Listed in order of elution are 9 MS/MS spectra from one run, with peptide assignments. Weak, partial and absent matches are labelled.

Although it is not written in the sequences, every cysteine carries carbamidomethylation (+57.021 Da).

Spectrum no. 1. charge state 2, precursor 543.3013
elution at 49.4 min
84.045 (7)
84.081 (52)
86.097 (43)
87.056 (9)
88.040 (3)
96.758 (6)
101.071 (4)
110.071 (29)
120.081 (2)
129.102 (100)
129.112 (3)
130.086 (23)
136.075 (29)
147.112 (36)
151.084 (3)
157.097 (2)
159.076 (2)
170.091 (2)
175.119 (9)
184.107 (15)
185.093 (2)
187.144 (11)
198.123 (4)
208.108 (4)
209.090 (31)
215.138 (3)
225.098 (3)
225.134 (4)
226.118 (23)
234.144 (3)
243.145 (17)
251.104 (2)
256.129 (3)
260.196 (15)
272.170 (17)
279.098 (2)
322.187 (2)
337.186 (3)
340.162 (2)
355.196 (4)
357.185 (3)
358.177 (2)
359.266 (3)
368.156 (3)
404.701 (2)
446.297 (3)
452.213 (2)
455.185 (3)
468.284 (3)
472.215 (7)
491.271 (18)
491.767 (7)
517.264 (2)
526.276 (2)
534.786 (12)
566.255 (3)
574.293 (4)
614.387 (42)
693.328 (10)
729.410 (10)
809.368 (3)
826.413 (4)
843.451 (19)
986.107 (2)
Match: NKNDPASVIK
Probability correct: 99%
Other contenders: -
Calculated monoisotopic mass: 1084.5877 Da
Bond coverage: 7 of 9
Order not shown by the fragments: N1-K2, P5-A6
Marked peaks: 147.112 (y(1)), 260.196 (y(2)), 359.266 (y(3)), 446.297 (y(4)), 614.387 (y(6)), 729.410 (y(7)), 843.451 (y(8)), 243.145 (b(2)), 357.185 (b(3)), 472.215 (b(4)), 826.413 (b(8)), 129.102 (y(1)-H2O), 130.086 (y(1)-NH3), 225.134 (b(2)-H2O), 226.118 (b(2)-NH3), 340.162 (b(3)-NH3), 455.185 (b(4)-NH3), 809.368 (b(8)-NH3), 404.701 (b(8)-H2O++), 87.056 (a(1)), 534.786 (precursor-NH3++), 159.076 (AS internal), 256.129 (PAS internal), 355.196 (PASV internal), 468.284 (PASVI internal), 84.081 (imm K-NH3), 86.097 (imm L/I), 88.040 (imm D)

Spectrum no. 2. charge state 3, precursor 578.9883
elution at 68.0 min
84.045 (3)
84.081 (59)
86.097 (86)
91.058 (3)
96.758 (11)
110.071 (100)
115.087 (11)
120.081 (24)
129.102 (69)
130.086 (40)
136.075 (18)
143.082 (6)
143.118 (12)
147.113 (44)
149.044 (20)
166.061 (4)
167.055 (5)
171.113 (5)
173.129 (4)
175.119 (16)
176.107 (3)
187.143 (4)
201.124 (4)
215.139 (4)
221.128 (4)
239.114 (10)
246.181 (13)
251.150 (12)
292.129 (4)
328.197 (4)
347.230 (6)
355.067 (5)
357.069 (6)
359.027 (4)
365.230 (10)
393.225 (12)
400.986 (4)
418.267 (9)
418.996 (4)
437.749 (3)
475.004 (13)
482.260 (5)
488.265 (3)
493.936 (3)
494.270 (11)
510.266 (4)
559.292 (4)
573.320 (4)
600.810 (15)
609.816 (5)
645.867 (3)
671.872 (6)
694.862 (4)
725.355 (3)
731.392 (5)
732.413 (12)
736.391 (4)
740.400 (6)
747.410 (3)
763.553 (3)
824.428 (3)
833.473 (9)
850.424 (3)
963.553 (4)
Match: AAIHTLTGHTNTVATVK
Probability correct: 99%
Other contenders: -
Calculated monoisotopic mass: 1733.9424 Da
Bond coverage: 11 of 16
Order not shown by the fragments: L6-H9, T10-N11
Marked peaks: 147.113 (y(1)), 246.181 (y(2)), 347.230 (y(3)), 418.267 (y(4)), 833.473 (y(8)), 671.872 (y(13)++), 740.400 (y(14)++), 493.936 (y(14)+++), 143.082 (b(2)), 393.225 (b(4)), 494.270 (b(5)), 559.292 (b(11)++), 609.816 (b(12)++), 694.862 (b(14)++), 129.102 (y(1)-H2O), 130.086 (y(1)-NH3), 201.124 (y(4)-NH3++), 731.392 (y(14)-H2O++), 747.410 (b(8)-H2O), 600.810 (b(12)-H2O++), 736.391 (b(15)-H2O++), 115.087 (a(2)), 365.230 (a(4)), 143.118 (VA-CO internal), 171.113 (VA internal), 187.143 (TL-CO internal), 215.139 (TL internal), 239.114 (HT internal), 251.150 (IH internal), 84.081 (imm K-NH3), 86.097 (imm L/I), 110.071 (imm H)

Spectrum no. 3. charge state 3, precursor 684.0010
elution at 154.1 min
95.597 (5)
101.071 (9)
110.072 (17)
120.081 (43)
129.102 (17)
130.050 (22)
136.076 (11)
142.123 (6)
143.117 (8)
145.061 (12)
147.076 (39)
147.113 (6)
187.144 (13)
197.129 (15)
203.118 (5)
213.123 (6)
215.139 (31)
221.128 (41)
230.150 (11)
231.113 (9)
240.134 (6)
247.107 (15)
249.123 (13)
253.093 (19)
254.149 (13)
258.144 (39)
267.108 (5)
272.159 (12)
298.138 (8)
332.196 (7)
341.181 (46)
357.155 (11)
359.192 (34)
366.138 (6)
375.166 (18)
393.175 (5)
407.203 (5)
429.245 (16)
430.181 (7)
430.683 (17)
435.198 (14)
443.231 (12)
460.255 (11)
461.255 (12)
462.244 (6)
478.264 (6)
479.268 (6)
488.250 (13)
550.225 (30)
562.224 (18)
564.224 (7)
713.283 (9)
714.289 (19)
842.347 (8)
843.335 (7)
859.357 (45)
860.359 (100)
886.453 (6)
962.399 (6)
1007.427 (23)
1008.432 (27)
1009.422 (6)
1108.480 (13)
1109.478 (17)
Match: KIADDTCFGGVENTIGPQK
Probability correct: 60%
Other contenders: something unlisted (40%)
Marked peaks: 147.113 (y(1)), 429.245 (y(4)), 886.453 (y(8)), 1008.432 (b(9)), 129.102 (y(1)-H2O), 258.144 (y(2)-NH3), 101.071 (imm Q), 120.081 (imm F)

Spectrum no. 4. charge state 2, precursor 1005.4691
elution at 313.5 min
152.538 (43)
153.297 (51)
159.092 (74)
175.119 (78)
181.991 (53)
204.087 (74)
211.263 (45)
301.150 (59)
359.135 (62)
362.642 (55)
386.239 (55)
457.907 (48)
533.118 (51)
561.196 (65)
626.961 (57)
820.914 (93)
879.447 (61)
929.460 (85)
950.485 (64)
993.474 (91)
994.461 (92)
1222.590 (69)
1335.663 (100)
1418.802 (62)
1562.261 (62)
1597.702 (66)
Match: VSNLSEDADEADLTDLFR
Probability correct: 60%
Other contenders: something unlisted (40%)
Marked peaks: 175.119 (y(1)), 879.447 (y(7)), 950.485 (y(8)), 301.150 (b(3))

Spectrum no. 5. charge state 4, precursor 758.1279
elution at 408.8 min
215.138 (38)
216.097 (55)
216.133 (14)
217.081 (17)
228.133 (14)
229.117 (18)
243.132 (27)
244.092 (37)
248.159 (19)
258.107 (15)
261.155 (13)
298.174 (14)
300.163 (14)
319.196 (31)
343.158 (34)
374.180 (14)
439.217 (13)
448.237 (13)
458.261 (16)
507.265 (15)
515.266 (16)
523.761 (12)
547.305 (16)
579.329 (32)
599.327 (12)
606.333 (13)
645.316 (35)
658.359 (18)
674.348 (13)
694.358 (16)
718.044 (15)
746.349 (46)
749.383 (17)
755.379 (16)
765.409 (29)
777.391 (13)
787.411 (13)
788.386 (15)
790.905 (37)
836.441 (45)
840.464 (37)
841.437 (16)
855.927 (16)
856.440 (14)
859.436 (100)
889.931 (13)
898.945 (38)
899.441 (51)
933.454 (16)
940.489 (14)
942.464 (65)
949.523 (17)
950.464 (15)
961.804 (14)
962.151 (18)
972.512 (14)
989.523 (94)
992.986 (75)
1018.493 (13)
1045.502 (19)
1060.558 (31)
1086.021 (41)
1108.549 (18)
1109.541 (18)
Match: SKELCQIWTSSEATDSEKLAAFVEATK
Probability correct: 99%
Other contenders: -
Calculated monoisotopic mass: 3028.4699 Da
Bond coverage: 17 of 26
Order not shown by the fragments: S1-K2, E3-L4, C5-Q6, S11-E12, T14-K18, A21-F22
Marked peaks: 248.159 (y(2)), 319.196 (y(3)), 448.237 (y(4)), 547.305 (y(5)), 765.409 (y(7)), 836.441 (y(8)), 949.523 (y(9)), 755.379 (y(14)++), 790.905 (y(15)++), 898.945 (y(17)++), 942.464 (y(18)++), 992.986 (y(19)++), 1086.021 (y(20)++), 216.133 (b(2)), 458.261 (b(4)), 746.349 (b(6)), 859.436 (b(7)), 1045.502 (b(8)), 961.804 (b(26)+++), 889.931 (y(17)-H2O++), 933.454 (y(18)-H2O++), 841.437 (b(7)-H2O), 215.138 (EL-CO internal), 217.081 (SE internal), 229.117 (VE internal), 243.132 (EL internal), 899.441 (y(17)++ 13C)

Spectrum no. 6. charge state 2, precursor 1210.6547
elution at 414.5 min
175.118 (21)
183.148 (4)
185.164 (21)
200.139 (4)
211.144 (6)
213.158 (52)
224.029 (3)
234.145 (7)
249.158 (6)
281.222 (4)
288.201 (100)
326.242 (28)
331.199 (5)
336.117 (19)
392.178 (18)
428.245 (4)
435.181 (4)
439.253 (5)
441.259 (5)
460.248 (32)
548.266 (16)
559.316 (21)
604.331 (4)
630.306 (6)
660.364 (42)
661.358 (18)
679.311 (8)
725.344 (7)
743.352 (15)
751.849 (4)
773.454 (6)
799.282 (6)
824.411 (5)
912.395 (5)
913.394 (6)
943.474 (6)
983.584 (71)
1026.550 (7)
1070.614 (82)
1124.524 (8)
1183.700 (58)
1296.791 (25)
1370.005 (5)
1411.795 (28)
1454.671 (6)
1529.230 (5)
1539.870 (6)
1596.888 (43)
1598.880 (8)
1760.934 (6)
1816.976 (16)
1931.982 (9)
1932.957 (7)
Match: VLIYDGYGQDIISPLLTVGDLR
Probability correct: 99%
Other contenders: -
Calculated monoisotopic mass: 2419.2999 Da
Bond coverage: 18 of 21
Order not shown by the fragments: V1-L2, P14-L15, G19-D20
Marked peaks: 175.118 (y(1)), 288.201 (y(2)), 460.248 (y(4)), 559.316 (y(5)), 660.364 (y(6)), 773.454 (y(7)), 983.584 (y(9)), 1070.614 (y(10)), 1183.700 (y(11)), 1296.791 (y(12)), 1411.795 (y(13)), 1539.870 (y(14)), 1596.888 (y(15)), 1816.976 (y(17)), 1931.982 (y(18)), 213.158 (b(2)), 326.242 (b(3)), 604.331 (b(5)), 661.358 (b(6)), 824.411 (b(7)), 1124.524 (b(10)), 1760.934 (b(16)), 185.164 (a(2)), 183.148 (PL-CO internal), 211.144 (PL internal), 336.117 (YDG internal), 392.178 (IYD internal)

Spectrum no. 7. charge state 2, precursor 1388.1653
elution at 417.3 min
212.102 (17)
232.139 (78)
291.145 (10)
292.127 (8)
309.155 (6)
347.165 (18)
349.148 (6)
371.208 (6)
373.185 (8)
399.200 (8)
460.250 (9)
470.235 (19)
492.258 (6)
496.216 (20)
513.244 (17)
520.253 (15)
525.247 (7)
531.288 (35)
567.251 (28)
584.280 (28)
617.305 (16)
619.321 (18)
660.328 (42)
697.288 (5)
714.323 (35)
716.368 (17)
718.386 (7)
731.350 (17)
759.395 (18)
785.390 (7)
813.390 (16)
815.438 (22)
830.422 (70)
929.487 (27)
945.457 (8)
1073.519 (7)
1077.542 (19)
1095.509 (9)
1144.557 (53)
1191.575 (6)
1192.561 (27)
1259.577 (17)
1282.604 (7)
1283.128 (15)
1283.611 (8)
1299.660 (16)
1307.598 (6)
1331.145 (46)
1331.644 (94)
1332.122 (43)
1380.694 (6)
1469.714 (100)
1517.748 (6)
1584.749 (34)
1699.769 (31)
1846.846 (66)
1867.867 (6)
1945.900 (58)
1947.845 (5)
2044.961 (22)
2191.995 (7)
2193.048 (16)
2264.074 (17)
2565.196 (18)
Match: NPPGFAFVVFDDPLDAQDAVEALDGR
Probability correct: 99%
Other contenders: -
Calculated monoisotopic mass: 2774.3188 Da
Bond coverage: 22 of 25
Order not shown by the fragments: G4-F5, P13-L14, G25-R26
Marked peaks: 232.139 (y(2)), 347.165 (y(3)), 460.250 (y(4)), 531.288 (y(5)), 660.328 (y(6)), 759.395 (y(7)), 945.457 (y(9)), 1073.519 (y(10)), 1144.557 (y(11)), 1259.577 (y(12)), 1469.714 (y(14)), 1584.749 (y(15)), 1699.769 (y(16)), 1846.846 (y(17)), 2044.961 (y(19)), 1282.604 (y(24)++), 1331.145 (y(25)++), 212.102 (b(2)), 309.155 (b(3)), 513.244 (b(5)), 584.280 (b(6)), 731.350 (b(7)), 830.422 (b(8)), 929.487 (b(9)), 1191.575 (b(11)), 1945.900 (b(18)), 291.145 (b(3)-H2O), 292.127 (b(3)-NH3), 349.148 (b(4)-NH3), 496.216 (b(5)-NH3), 567.251 (b(6)-NH3), 714.323 (b(7)-NH3), 813.390 (b(8)-NH3), 373.185 (PGFA internal), 399.200 (PPGF internal), 470.235 (PPGFA internal), 520.253 (PGFAF internal), 617.305 (PPGFAF internal), 619.321 (PGFAFV internal), 1331.644 (y(25)++ 13C)

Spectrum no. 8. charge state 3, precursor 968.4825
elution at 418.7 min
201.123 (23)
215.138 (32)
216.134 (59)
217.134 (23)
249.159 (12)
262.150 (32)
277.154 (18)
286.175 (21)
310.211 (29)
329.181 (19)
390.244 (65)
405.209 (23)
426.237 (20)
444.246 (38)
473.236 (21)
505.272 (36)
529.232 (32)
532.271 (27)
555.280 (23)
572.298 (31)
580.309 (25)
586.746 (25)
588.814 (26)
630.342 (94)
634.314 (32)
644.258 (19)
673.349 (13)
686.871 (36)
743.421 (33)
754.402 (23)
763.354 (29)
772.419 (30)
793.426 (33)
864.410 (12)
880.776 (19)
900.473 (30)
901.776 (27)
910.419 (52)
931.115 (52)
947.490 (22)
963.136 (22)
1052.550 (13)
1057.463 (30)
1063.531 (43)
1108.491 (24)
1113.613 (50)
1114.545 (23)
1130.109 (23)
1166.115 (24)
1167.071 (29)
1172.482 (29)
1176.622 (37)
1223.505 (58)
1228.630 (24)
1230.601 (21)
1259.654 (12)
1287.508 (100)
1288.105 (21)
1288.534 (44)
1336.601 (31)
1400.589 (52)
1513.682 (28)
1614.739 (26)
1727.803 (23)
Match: ISKDQTVQYILTLIDDM(ox)FEEDKSR
Probability correct: 99%
Other contenders: -
Calculated monoisotopic mass: 2902.4270 Da
Bond coverage: 21 of 23
Order not shown by the fragments: I1-S2, S23-R24
Marked peaks: 262.150 (y(2)), 390.244 (y(3)), 505.272 (y(4)), 634.314 (y(5)), 763.354 (y(6)), 910.419 (y(7)), 1057.463 (y(8)), 529.232 (y(8)++), 1172.482 (y(9)), 586.746 (y(9)++), 1287.508 (y(10)), 644.258 (y(10)++), 1400.589 (y(11)), 1513.682 (y(12)), 1614.739 (y(13)), 1727.803 (y(14)), 864.410 (y(14)++), 1230.601 (y(20)++), 1288.105 (y(21)++), 901.776 (y(22)+++), 201.123 (b(2)), 444.246 (b(4)), 572.298 (b(5)), 673.349 (b(6)), 772.419 (b(7)), 900.473 (b(8)), 1063.531 (b(9)), 532.271 (b(9)++), 1176.622 (b(10)), 588.814 (b(10)++), 1108.491 (y(9)-CH4SO), 1223.505 (y(10)-CH4SO), 1336.601 (y(11)-CH4SO), 426.237 (b(4)-H2O), 555.280 (b(5)-NH3), 754.402 (b(7)-H2O), 580.309 (b(10)-NH3++), 686.871 (b(12)-H2O++), 743.421 (b(13)-H2O++), 215.138 (LT internal), 216.134 (SK internal), 249.159 (YI-CO internal), 277.154 (YI internal), 329.181 (QTV internal), 405.209 (QYI internal), 473.236 (KDQT internal)

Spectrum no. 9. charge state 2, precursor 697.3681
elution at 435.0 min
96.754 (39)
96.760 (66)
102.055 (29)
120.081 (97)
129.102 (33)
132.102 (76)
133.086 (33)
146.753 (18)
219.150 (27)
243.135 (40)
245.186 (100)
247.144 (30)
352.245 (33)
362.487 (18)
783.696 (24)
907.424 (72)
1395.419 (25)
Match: FVDAVDM(ox)IIELL
Probability correct: 90%
Other contenders: -
Calculated monoisotopic mass: 1392.7211 Da
Bond coverage: 4 of 11
Order not shown by the fragments: F1-V2, D3-I8, I9-E10
Marked peaks: 132.102 (y(1)), 245.186 (y(2)), 247.144 (b(2)), 907.424 (b(8)), 219.150 (a(2)), 243.135 (IE internal), 102.055 (imm E), 120.081 (imm F)

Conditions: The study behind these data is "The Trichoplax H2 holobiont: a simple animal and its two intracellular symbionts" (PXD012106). Sampled organism(s): Trichoplax sp. H2. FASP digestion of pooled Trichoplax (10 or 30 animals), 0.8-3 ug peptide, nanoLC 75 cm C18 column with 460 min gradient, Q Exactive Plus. Sample details: material: whole animals. Protein cleavage by trypsin. The technique used to fragment the peptides was HCD.